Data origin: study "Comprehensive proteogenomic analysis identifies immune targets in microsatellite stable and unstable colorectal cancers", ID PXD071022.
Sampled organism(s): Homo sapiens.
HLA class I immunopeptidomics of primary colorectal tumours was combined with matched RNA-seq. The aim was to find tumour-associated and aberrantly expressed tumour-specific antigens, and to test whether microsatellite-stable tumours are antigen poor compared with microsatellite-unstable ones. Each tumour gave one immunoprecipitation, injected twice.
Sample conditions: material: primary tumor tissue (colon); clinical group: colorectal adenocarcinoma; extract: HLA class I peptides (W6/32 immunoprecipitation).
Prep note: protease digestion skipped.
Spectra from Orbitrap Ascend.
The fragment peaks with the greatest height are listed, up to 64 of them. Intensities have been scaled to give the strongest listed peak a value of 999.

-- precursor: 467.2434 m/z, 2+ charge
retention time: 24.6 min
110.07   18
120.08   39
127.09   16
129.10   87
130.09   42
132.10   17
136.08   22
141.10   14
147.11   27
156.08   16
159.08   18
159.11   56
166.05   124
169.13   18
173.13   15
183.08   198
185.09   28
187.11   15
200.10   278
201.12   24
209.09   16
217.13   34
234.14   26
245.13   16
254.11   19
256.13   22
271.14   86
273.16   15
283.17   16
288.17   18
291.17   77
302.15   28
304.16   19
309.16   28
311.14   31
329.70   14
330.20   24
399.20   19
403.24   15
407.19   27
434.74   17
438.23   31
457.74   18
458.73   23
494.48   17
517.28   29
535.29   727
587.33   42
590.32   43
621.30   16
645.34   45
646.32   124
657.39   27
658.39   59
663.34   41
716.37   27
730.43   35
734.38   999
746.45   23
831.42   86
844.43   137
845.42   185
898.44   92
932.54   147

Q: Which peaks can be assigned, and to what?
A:
- y1 +K, 147.11
- y2 +S, 234.14
- y3 +G, 291.17
- y4 +F, 438.23
- y5 +P, 535.29
- y6 +Q, 663.34
- y7 +A, 734.38
- b2 +AQ, 200.10
- b3 +A, 271.14
- b4 +Q, 399.20
- y1-H2O, 129.10
- y1-NH3, 130.09
- y3-H2O, 273.16
- y5-H2O, 517.28
- y6-H2O, 645.34
- y6-NH3, 646.32
- y7-H2O, 716.37
- y8-H2O, 844.43
- y8-NH3, 845.42
- b2-NH3, 183.08
- b3-NH3, 254.11
- precursor-NH3^2+, 458.73
- int PF-CO, 217.13
- int PF, 245.13
- int PFG, 302.15
- immonium F, 120.08

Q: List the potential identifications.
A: AQAQPFGSK (99%)

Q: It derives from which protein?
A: Melanophilin (MLPH, Q9BV36), residues 177 to 185.